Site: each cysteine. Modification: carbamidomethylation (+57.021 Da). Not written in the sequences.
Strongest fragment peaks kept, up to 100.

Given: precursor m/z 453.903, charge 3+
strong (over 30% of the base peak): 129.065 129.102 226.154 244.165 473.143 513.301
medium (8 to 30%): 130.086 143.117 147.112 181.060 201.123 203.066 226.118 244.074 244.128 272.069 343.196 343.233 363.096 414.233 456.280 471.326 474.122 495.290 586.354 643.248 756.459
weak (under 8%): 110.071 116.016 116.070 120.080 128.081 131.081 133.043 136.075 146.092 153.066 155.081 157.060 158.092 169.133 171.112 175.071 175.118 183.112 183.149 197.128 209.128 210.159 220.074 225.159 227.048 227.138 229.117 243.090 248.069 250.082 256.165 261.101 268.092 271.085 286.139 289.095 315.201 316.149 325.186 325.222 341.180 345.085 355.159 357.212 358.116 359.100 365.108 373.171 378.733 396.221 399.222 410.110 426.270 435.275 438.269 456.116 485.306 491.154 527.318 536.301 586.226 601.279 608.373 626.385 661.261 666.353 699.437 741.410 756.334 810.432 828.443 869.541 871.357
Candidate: QCSDLGLDKVPK [very strong, 99%]
Chemical formula: C57H98N16O20S
Theoretical neutral mass: 1358.6864 Da
Cleavages seen: 9 of 11
Peak identities:
y2	244.165
y1-H2O	129.102
b4-H2O	473.143
y2-H2O	226.154
b2-NH3	272.069
y1	147.112
b6-H2O	643.248
int(DK)	244.128
y5	586.354
y7	756.459
int(LG-CO)	143.117
int(DL-CO)	201.123
y3	343.233
y1-NH3	130.086
int(DKV)	343.196
int(GLDK)	414.233
int(SD)	203.066
int(CSD)	363.096
int(LDKV)	456.280
y4	471.326
immonium C(cam)	133.043
b4	491.154
int(SD-CO)	175.071
int(DLG)	286.139
b8-H2O	871.357
int(SDLG)	373.171
int(LG)	171.112
b2	289.095
y6	699.437
y8-H2O(2+)	426.270
b2-H2O	271.085
y2-NH3	227.138
int(DL)	229.117
b5-H2O	586.226
y8(2+)	435.275
y7(2+)	378.733
int(DLGL)	399.222
b7-H2O	756.334
int(LDK)	357.212
b3-H2O	358.116
int(VP)	197.128
b3-NH3	359.100
y8	869.541
int(SDL)	316.149
int(CSD-H2O)	345.085
a2	261.101
y3-H2O	325.222
int(CS-CO)	220.074
int(CS)	248.069
b6	661.261
int(VP-CO)	169.133
y10(2+)	536.301

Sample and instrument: Organism(s): Homo sapiens. Experimental condition: clinical group: histologically normal; time: adult; material: rectum; extract: basic reversed-phase peptide fractionation; method: basic reversed-phase fractionation, LTQ Orbitrap Elite; fraction: 11. How were the ions fragmented? By HCD.